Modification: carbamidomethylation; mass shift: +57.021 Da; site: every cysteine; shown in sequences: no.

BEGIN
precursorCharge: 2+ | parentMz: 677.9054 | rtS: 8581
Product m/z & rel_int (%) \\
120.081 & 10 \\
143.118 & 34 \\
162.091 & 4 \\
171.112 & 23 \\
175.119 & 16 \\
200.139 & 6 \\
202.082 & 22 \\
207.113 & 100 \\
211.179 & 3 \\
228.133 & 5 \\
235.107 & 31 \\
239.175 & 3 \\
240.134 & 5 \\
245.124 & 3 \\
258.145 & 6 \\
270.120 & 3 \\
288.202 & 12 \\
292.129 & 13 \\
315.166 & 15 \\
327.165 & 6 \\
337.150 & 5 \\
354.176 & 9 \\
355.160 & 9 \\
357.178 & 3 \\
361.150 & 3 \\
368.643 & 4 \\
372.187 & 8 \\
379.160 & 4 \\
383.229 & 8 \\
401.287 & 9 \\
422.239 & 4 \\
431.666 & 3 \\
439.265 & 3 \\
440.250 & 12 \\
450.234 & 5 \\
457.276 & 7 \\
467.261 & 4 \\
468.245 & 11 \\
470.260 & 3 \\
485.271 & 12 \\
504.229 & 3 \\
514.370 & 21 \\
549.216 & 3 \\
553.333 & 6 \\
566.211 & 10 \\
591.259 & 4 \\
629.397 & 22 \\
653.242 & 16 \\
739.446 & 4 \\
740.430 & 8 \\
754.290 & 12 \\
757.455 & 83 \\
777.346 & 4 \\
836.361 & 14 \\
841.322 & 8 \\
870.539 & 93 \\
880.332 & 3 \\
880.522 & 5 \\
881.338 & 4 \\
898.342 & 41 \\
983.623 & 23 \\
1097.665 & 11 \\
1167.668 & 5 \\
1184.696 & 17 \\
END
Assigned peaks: 143.12 -> a2; 171.11 -> b2; 175.12 -> y1; 200.14 -> internal NL-CO; 202.08 -> internal SN; 228.13 -> internal NL; 240.13 -> b3-H2O; 258.15 -> b3; 288.20 -> y2; 315.17 -> internal LSN; 354.18 -> b4-H2O; 355.16 -> b4-NH3; 357.18 -> internal IQD; 372.19 -> b4; 401.29 -> y3; 457.28 -> a5; 467.26 -> b5-H2O; 468.25 -> b5-NH3; 470.26 -> internal LIQD; 485.27 -> b5; 514.37 -> y4; 629.40 -> y5; 739.45 -> y6-H2O; 740.43 -> y6-NH3; 757.46 -> y6; 870.54 -> y7; 983.62 -> y8; 1097.67 -> y9; 1167.67 -> y10-NH3; 1184.70 -> y10
Likeliest peptide: GLSNLIQDLILR 0.99
Molecular formula: C60H107N17O18; Monoisotopic mass: 1353.7980 Da; Explained intensity: 58%; Bonds covered: 10 of 11; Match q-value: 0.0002; Order not fixed by the main ion series: G1-L2

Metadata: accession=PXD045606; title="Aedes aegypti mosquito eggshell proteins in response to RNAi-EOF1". Sample species: Aedes aegypti aegypti. Recorded for this sample: material: eggshell from mature ovarian follicles; extract: 6 M guanidine hydrochloride extraction, gel band; time: 4 days after blood meal. The protease used was trypsin. Acquired on Q Exactive Plus.